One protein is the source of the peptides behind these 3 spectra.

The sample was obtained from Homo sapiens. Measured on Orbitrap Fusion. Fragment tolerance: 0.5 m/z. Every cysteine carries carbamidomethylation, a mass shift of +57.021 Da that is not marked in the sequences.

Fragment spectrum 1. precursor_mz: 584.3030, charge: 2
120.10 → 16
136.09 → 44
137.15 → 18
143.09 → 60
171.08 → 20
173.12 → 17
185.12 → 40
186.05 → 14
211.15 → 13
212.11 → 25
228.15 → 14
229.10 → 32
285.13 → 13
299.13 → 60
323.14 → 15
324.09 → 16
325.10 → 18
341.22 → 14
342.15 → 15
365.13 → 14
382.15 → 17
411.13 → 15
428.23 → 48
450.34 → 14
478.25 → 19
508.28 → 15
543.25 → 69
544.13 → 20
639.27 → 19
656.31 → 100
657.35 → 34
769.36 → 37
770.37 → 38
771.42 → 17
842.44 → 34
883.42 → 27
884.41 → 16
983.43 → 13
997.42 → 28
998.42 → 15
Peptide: GLNNLLDENR(+10), 99%
Peak annotations:
120.10 → 16 <n/a>
136.09 → 44 <n/a>
137.15 → 18 <n/a>
143.09 → 60 <a2>
171.08 → 20 <b2>
173.12 → 17 <n/a>
185.12 → 40 <y1>
186.05 → 14 <n/a>
211.15 → 13 <n/a>
212.11 → 25 <n/a>
228.15 → 14 <n/a>
229.10 → 32 <n/a>
285.13 → 13 <b3>
299.13 → 60 <y2>
323.14 → 15 <n/a>
324.09 → 16 <n/a>
325.10 → 18 <n/a>
341.22 → 14 <n/a>
342.15 → 15 <n/a>
365.13 → 14 <n/a>
382.15 → 17 <b4-17>
411.13 → 15 <y3-17>
428.23 → 48 <y3>
450.34 → 14 <n/a>
478.25 → 19 <n/a>
508.28 → 15 <n/a>
543.25 → 69 <y4>
544.13 → 20 <y4 M+1>
639.27 → 19 <y5-17>
656.31 → 100 <y5>
657.35 → 34 <y5 M+1>
769.36 → 37 <y6>
770.37 → 38 <n/a>
771.42 → 17 <n/a>
842.44 → 34 <n/a>
883.42 → 27 <y7>
884.41 → 16 <y7 M+1>
983.43 → 13 <b9>
997.42 → 28 <y8>
998.42 → 15 <y8 M+1>

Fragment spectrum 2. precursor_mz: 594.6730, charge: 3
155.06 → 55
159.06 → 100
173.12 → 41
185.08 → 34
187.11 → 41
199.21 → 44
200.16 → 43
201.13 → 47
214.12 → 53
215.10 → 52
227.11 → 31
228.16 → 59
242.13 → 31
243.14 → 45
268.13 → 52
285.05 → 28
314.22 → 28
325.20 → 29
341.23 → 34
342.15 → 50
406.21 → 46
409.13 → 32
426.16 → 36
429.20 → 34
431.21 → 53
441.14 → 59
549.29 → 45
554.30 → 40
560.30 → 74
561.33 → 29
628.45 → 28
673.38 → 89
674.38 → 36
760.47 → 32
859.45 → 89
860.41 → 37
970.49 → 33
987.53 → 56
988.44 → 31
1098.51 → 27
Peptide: GGVQVLLQQWIEYIK(+8), 99%
Peak annotations:
155.06 → 55 <y1>
159.06 → 100 <imm(W)>
173.12 → 41 <n/a>
185.08 → 34 <n/a>
187.11 → 41 <n/a>
199.21 → 44 <n/a>
200.16 → 43 <n/a>
201.13 → 47 <n/a>
214.12 → 53 <b3>
215.10 → 52 <n/a>
227.11 → 31 <n/a>
228.16 → 59 <n/a>
242.13 → 31 <n/a>
243.14 → 45 <n/a>
268.13 → 52 <y2>
285.05 → 28 <n/a>
314.22 → 28 <a4>
325.20 → 29 <b7-18^2 or b4-17>
341.23 → 34 <n/a>
342.15 → 50 <b4>
406.21 → 46 <n/a>
409.13 → 32 <n/a>
426.16 → 36 <n/a>
429.20 → 34 <n/a>
431.21 → 53 <y3>
441.14 → 59 <b5>
549.29 → 45 <n/a>
554.30 → 40 <b6>
560.30 → 74 <y4>
561.33 → 29 <y4 M+1>
628.45 → 28 <n/a>
673.38 → 89 <y5>
674.38 → 36 <y5 M+1>
760.47 → 32 <n/a>
859.45 → 89 <y6>
860.41 → 37 <y6 M+1>
970.49 → 33 <n/a>
987.53 → 56 <y7>
988.44 → 31 <y7 M+1>
1098.51 → 27 <y8-17>

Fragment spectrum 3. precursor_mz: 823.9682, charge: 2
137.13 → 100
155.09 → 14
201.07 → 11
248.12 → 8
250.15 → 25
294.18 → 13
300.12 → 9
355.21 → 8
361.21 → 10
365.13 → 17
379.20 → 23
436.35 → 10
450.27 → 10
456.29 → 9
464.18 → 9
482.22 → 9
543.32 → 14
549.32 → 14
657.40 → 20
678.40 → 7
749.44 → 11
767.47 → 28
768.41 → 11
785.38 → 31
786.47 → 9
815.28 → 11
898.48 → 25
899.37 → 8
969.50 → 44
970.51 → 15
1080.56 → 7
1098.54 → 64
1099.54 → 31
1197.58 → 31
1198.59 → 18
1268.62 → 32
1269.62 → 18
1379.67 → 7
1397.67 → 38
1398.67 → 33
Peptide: LK(+8)EAVEAIQNSTSIK(+8), 99%
Peak annotations:
137.13 → 100 <y1-18>
155.09 → 14 <y1>
201.07 → 11 <n/a>
248.12 → 8 <n/a>
250.15 → 25 <b2>
294.18 → 13 <n/a>
300.12 → 9 <n/a>
355.21 → 8 <y3>
361.21 → 10 <b3-18>
365.13 → 17 <n/a>
379.20 → 23 <b3>
436.35 → 10 <n/a>
450.27 → 10 <b4>
456.29 → 9 <y4>
464.18 → 9 <n/a>
482.22 → 9 <n/a>
543.32 → 14 <y5>
549.32 → 14 <b5>
657.40 → 20 <y6>
678.40 → 7 <b6>
749.44 → 11 <b7>
767.47 → 28 <y14^2>
768.41 → 11 <n/a>
785.38 → 31 <y7>
786.47 → 9 <y7 M+1>
815.28 → 11 <n/a>
898.48 → 25 <y8>
899.37 → 8 <y8 M+1>
969.50 → 44 <y9>
970.51 → 15 <y9 M+1>
1080.56 → 7 <y10-18>
1098.54 → 64 <y10>
1099.54 → 31 <y10 M+1>
1197.58 → 31 <y11>
1198.59 → 18 <y11 M+1>
1268.62 → 32 <y12>
1269.62 → 18 <y12 M+1>
1379.67 → 7 <n/a>
1397.67 → 38 <y13>
1398.67 → 33 <y13 M+1>

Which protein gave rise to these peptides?
Cullin-4B (CUL4B, Q13620).

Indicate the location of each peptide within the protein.
LKEAVEAIQNSTSIK (220-234), GLNNLLDENR (460-469), GGVQVLLQQWIEYIK (485-499).

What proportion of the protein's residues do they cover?
40 of the 913 residues, or 4%.